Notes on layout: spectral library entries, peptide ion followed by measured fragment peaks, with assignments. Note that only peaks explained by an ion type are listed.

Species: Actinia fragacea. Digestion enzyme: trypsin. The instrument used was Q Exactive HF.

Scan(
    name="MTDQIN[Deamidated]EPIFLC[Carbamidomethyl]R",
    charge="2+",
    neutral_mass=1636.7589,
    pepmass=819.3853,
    peakList=[(101.071, 62, "imm Q"), (104.053, 157, "imm M"), (175.118, 120, "y1+"), (183.149, 28, "int PI-CO"), (205.100, 203, "a2+"), (211.143, 32, "int PI"), (215.084, 50, "b2-H2O+"), (216.098, 26, "int DQ-CO"), (217.081, 66, "int TD"), (229.119, 25, "int IN[Deamidated]"), (233.095, 280, "b2+"), (244.092, 255, "int DQ"), (245.076, 53, "int N[Deamidated]E"), (318.121, 31, "y2-NH3+"), (327.130, 29, "int TDQ-H2O"), (330.111, 76, "b3-H2O+"), (335.148, 153, "y2+"), (345.139, 175, "int TDQ"), (348.122, 117, "b3+"), (357.174, 25, "int DQI"), (358.212, 42, "int PIF"), (448.183, 38, "a4+"), (448.232, 129, "y3+"), (458.170, 55, "b4-H2O+"), (458.223, 35, "int TDQI"), (459.153, 29, "b4-NH3+"), (472.202, 26, "int DQIN[Deamidated]"), (476.179, 288, "b4+"), (561.268, 51, "a5+"), (589.262, 52, "b5+"), (595.299, 207, "y4+"), (708.382, 37, "y5+"), (788.407, 39, "y6-NH3+"), (805.436, 809, "y6+"), (916.465, 57, "y7-H2O+"), (934.478, 441, "y7+"), (1031.488, 30, "y8-H2O+"), (1049.505, 999, "y8+"), (1162.590, 350, "y9+"), (1273.624, 47, "y10-NH3+"), (1290.648, 45, "y10+"), (1405.677, 108, "y11+")]
)
Conf.: 0.99

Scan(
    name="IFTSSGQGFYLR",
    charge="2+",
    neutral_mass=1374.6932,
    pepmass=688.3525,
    peakList=[(101.071, 81, "imm Q"), (120.081, 575, "imm F"), (136.075, 91, "imm Y"), (161.092, 52, "int TS-CO"), (171.076, 38, "int TS-H2O"), (175.119, 300, "y1+"), (189.086, 49, "int TS"), (231.113, 42, "int FT-H2O"), (233.164, 707, "a2+"), (249.122, 119, "int FT"), (261.159, 418, "b2+"), (288.202, 99, "y2+"), (344.197, 38, "b3-H2O+"), (362.206, 111, "b3+"), (451.264, 97, "y3+"), (623.302, 49, "y11-NH3++"), (655.352, 252, "y5+"), (783.411, 102, "y6+"), (840.433, 340, "y7+"), (927.466, 461, "y8+"), (1014.495, 455, "y9+"), (1097.529, 41, "y10-H2O+"), (1115.546, 999, "y10+"), (1262.618, 206, "y11+")]
)
Conf.: 0.99

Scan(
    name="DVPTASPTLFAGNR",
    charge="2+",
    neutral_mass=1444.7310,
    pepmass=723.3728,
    peakList=[(120.081, 99, "imm F"), (175.119, 181, "y1+"), (187.107, 305, "a2+"), (215.102, 84, "b2+"), (252.133, 247, "int PTA-H2O"), (270.144, 169, "int PTA"), (312.154, 52, "b3+"), (346.179, 61, "y3+"), (357.176, 338, "int PTAS"), (417.219, 68, "y4+"), (438.239, 78, "y8++"), (481.753, 61, "y9++"), (508.267, 46, "y10-H2O++"), (564.286, 120, "y5+"), (607.316, 147, "y12-H2O++"), (616.325, 186, "y12++"), (616.824, 190, "y12++ 13C"), (778.416, 50, "y7+"), (875.471, 999, "y8+"), (962.502, 530, "y9+"), (1033.541, 504, "y10+"), (1100.560, 101, "b11+"), (1134.588, 246, "y11+"), (1231.633, 156, "y12+")]
)
Conf.: 0.99

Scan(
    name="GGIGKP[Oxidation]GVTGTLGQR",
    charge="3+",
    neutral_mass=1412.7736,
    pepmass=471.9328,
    peakList=[(101.071, 72, "imm Q"), (115.050, 116, "b2+"), (158.092, 226, "y1-NH3+"), (175.119, 432, "y1+"), (200.139, 227, "a3+"), (228.134, 236, "b3+"), (237.145, 76, "y4++"), (270.144, 258, "int P[Oxidation]GV"), (299.171, 97, "int GKP[Oxidation]"), (307.175, 96, "y6-H2O++"), (357.699, 77, "y7-H2O++"), (360.198, 999, "y3+"), (371.190, 101, "int P[Oxidation]GVT"), (398.240, 78, "int KP[Oxidation]GV"), (492.265, 331, "y10-H2O++"), (501.270, 391, "y10++"), (556.311, 132, "b13++"), (574.329, 277, "y5+"), (583.318, 116, "b7+"), (584.822, 190, "y12-H2O++"), (593.827, 147, "y12++"), (613.346, 140, "y6-H2O+"), (631.350, 721, "y6+"), (682.386, 287, "b8+"), (714.386, 187, "y7-H2O+"), (732.397, 404, "y7+"), (888.491, 78, "y9+"), (923.498, 72, "b11-H2O+"), (983.527, 141, "y10-H2O+"), (1001.536, 486, "y10+")]
)
Conf.: 0.90

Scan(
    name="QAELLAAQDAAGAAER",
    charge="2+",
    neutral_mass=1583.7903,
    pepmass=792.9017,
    peakList=[(101.071, 51, "a1+"), (102.055, 27, "imm E"), (172.107, 84, "a2+"), (175.118, 81, "y1+"), (182.092, 63, "b2-H2O+"), (183.076, 58, "b2-NH3+"), (185.128, 16, "int LA"), (199.180, 14, "int LL-CO"), (200.102, 199, "b2+"), (201.086, 34, "int AE"), (215.139, 21, "int EL-CO"), (227.174, 16, "int LL"), (243.133, 70, "int EL"), (271.139, 20, "int AAQ"), (304.161, 18, "y2+"), (311.134, 103, "b3-H2O+"), (312.118, 118, "b3-NH3+"), (314.170, 98, "int AEL"), (329.144, 340, "b3+"), (338.206, 12, "int ELL-H2O"), (356.217, 14, "int ELL"), (375.197, 51, "y3+"), (384.222, 12, "int LAAQ"), (414.233, 29, "a4+"), (424.217, 138, "b4-H2O+"), (425.200, 232, "b4-NH3+"), (427.252, 48, "int AELL"), (442.228, 153, "b4+"), (446.234, 22, "y4+"), (471.222, 10, "y10-H2O++"), (503.254, 110, "y5+"), (527.316, 50, "a5+"), (537.301, 62, "b5-H2O+"), (538.284, 118, "b5-NH3+"), (555.310, 54, "b5+"), (574.291, 98, "y6+"), (608.337, 35, "b6-H2O+"), (609.321, 48, "b6-NH3+"), (626.348, 46, "b6+"), (645.328, 271, "y7+"), (679.375, 19, "b7-H2O+"), (697.386, 21, "b7+"), (760.354, 206, "y8+"), (783.894, 234, "prec-H2O++"), (870.402, 27, "y9-H2O+"), (871.388, 52, "y9-NH3+"), (888.412, 306, "y9+"), (922.459, 25, "b9-H2O+"), (942.423, 18, "y10-NH3+"), (959.449, 651, "y10+"), (993.493, 10, "b10-H2O+"), (1013.460, 29, "y11-NH3+"), (1030.487, 999, "y11+"), (1143.571, 430, "y12+"), (1256.654, 186, "y13+"), (1385.696, 125, "y14+"), (1456.729, 19, "y15+")]
)
Conf.: 0.99